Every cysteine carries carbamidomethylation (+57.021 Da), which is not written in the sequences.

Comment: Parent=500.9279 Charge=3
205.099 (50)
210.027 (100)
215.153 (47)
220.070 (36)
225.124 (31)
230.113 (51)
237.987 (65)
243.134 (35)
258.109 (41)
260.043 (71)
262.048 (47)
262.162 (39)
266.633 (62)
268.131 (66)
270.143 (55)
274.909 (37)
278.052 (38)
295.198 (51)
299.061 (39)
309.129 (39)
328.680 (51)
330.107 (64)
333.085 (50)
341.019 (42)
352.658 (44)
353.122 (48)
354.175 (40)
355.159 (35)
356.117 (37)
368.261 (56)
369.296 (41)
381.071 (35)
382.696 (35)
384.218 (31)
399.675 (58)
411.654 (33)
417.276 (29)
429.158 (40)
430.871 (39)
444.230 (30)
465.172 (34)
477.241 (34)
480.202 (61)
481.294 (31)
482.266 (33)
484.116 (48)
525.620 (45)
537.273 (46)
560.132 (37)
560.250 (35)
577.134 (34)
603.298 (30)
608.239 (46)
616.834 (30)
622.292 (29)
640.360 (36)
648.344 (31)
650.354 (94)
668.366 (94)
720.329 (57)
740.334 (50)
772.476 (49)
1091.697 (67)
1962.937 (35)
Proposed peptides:
1) TPAPTSLIIEGCNK (prob. 60%)
Explained peaks: 270.143 (b(3)) | 537.273 (b(6)-H2O) | 650.354 (b(7)-H2O) | 668.366 (b(7)) | 720.329 (y(6))

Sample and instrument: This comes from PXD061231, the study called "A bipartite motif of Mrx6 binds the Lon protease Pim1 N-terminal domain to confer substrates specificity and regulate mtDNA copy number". The sample material stems from Saccharomyces cerevisiae. The digest was prepared with trypsin. The instrument used was impact II. Where isotope peaks gave a fragment's charge, it was converted to its singly charged m/z.